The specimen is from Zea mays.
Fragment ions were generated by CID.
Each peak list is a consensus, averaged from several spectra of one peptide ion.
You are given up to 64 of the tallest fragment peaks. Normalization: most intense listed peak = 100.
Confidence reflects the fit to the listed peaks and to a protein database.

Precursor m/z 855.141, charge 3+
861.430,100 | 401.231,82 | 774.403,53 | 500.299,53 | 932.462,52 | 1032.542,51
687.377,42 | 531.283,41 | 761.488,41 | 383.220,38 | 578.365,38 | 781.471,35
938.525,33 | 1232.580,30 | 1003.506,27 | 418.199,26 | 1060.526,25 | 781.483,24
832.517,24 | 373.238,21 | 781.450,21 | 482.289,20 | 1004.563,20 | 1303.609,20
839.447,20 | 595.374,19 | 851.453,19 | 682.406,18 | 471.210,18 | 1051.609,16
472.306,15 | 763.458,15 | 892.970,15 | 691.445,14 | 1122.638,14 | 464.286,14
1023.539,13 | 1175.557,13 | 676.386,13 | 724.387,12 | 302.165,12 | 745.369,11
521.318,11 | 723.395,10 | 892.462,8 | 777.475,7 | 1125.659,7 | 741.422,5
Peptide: VSTLVPALPVVIAAGDGAASSGVIENR - 0.99
Calculated mass: 2562.4017 Da
Explained intensity: 63%
Ions assigned: 418.199 = y3 | 531.283 = y4 | 687.377 = y6 | 774.403 = y7 | 861.430 = y8 | 932.462 = y9 | 1003.506 = y10 | 1060.526 = y11 | 1175.557 = y12 | 1232.580 = y13 | 1303.609 = y14 | 1032.542 = y22 2+ | 401.231 = b4 | 500.299 = b5 | 781.483 = b8 | 1023.539 = y22-H2O 2+ | 383.220 = b4-H2O | 482.289 = b5-H2O | 763.458 = b8-H2O | 373.238 = a4 | 472.306 = a5 | 302.165 = int. STL